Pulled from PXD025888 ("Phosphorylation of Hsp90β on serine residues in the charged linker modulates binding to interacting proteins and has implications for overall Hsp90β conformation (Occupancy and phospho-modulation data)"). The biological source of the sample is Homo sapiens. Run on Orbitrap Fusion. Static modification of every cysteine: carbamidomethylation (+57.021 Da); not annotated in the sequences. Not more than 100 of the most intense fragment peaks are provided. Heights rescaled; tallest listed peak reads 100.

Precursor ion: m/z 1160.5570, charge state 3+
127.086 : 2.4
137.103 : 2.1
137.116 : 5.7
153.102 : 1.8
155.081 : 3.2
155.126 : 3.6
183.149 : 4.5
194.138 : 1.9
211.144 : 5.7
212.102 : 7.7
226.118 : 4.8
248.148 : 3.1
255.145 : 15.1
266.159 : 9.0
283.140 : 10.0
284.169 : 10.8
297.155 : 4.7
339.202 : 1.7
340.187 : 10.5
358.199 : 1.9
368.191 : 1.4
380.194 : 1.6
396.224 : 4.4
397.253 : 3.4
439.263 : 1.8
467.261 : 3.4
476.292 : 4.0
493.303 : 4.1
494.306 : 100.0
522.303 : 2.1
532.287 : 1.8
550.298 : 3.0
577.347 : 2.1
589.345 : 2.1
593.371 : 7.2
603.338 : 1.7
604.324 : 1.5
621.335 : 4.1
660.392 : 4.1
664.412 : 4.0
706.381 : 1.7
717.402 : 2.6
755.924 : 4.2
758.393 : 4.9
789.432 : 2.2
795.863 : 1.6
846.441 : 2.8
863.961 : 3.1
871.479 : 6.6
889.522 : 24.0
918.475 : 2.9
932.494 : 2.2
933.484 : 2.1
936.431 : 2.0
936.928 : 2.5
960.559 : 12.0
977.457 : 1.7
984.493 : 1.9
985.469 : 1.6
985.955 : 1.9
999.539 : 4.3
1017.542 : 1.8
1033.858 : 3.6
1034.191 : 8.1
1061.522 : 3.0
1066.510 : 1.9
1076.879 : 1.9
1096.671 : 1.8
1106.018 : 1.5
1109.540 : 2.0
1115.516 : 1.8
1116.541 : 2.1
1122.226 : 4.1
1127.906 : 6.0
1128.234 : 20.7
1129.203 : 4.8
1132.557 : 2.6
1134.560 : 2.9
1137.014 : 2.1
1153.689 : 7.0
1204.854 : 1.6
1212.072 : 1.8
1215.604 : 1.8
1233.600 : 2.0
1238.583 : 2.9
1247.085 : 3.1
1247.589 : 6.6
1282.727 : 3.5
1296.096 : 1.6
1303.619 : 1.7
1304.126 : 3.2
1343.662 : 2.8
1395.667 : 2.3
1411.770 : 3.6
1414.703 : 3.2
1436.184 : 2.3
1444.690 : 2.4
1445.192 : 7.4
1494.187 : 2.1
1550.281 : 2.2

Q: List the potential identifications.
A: GPGAPGLAHLQESQAGS[+79.9663]DTDVEEGK[+8.0142]APQAVPLEK[+8.0142] [fairly high]; else GPGAPGLAHLQESQAGSDT[+79.9663]DVEEGK[+8.0142]APQAVPLEK[+8.0142] [very low]
The site of the modification is ambiguous.

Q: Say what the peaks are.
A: y1 +K[+8.0142] at 155.126, y2 +E at 284.169, y3 +L at 397.253, y4 +P at 494.306, y5 +V at 593.371, y6 +A at 664.412, y8 +PQ at 889.522, y9 +A at 960.559, y10 +K[+8.0142] at 1096.671, y11 +G at 1153.689, y11^2+ at 577.347, y12 +E at 1282.727, y13 +E at 1411.770, y14^2+ +V at 755.924, y16^2+ +TD at 863.961, b2 +GP at 155.081, b3 +G at 212.102, b4 +A at 283.140, b5 +P at 380.194, b7 +GL at 550.298, b8 +A at 621.335, b9 +H at 758.393, b10 +L at 871.479, b11 +Q at 999.539, b13 +ES at 1215.604, b14 +Q at 1343.662, b15 +A at 1414.703, y1-H2O at 137.116, y2-H2O at 266.159, y4-H2O at 476.292, y19-H3PO4^2+ at 984.493, y30-H3PO4^2+ at 1550.281, b7-H2O at 532.287, b20-H3PO4^2+ at 936.431, b21-H3PO4^2+ at 985.955, b26-H3PO4^2+ at 1247.085, b30-H3PO4^2+ at 1444.690, a2 at 127.086, a4 at 255.145, a7 at 522.303, prec-H3PO4^3+ at 1127.906, internal PL-CO at 183.149, internal GK[+8.0142] at 194.138, internal PL at 211.144, internal PQ at 226.118, internal APQ at 297.155, internal APGL at 339.202, internal PLE at 340.187, internal APQA at 368.191, internal PQAV at 396.224, internal PGLAHL at 589.345, b20-H3PO4^2+ iso1 at 936.928, prec-H3PO4^3+ iso1 at 1128.234, b26-H3PO4^2+ iso1 at 1247.589, b30-H3PO4^2+ iso1 at 1445.192

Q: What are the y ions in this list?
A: y1, y2, y3, y4, y5, y6, y8, y9, y10, y11, y12, y13, y14 and y16.

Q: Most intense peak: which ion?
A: The ion observed at m/z 494.306 is y4. It represents the last 4 residues (PLEK), charge 1+.

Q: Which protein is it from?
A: Mediator of DNA damage checkpoint protein 1 (MDC1, Q14676), residues 360 to 393.